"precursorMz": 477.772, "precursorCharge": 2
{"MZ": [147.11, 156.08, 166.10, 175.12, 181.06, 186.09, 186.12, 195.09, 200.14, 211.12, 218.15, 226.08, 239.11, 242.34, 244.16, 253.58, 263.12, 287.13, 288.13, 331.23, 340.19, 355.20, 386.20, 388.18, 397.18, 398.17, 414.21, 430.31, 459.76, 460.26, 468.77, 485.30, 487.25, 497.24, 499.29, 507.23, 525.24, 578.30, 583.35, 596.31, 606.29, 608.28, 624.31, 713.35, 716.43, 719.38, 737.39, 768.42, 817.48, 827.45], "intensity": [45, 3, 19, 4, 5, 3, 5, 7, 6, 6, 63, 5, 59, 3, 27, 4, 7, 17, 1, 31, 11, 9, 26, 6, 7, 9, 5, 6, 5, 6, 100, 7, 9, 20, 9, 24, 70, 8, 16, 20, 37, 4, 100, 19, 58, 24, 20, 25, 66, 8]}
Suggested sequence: HTSAQVIAK
Est. probability: 0.99
Other candidates: n/a
Molecular formula: C41H71N13O13
Explained intensity: 76%
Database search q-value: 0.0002
Neutral mass: 953.529 Da
Stretches of unproven order: S3-A4
Ions assigned:
m/z 147.11: y1
m/z 200.14: y2-H2O
m/z 211.12: a2
m/z 218.15: y2
m/z 239.11: b2
m/z 263.12: b5^2
m/z 287.13: internal SAQ
m/z 331.23: y3
m/z 386.20: internal SAQV
m/z 388.18: internal TSAQ
m/z 397.18: b4
m/z 430.31: y4
m/z 468.77: precursor-H2O^2
m/z 507.23: b5-H2O
m/z 525.24: b5
m/z 596.31: a6
m/z 606.29: b6-H2O
m/z 624.31: b6
m/z 716.43: y7
m/z 719.38: b7-H2O
m/z 737.39: b7
m/z 817.48: y8

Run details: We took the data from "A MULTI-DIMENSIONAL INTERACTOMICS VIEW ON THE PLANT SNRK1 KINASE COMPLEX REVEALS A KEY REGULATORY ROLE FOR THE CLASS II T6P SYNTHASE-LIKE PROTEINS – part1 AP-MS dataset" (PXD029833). The analysed material came from Arabidopsis thaliana. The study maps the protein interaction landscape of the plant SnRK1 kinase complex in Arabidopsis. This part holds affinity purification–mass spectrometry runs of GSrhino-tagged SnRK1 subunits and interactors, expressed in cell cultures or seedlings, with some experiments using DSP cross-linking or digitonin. The peptides come from proteins digested with trypsin.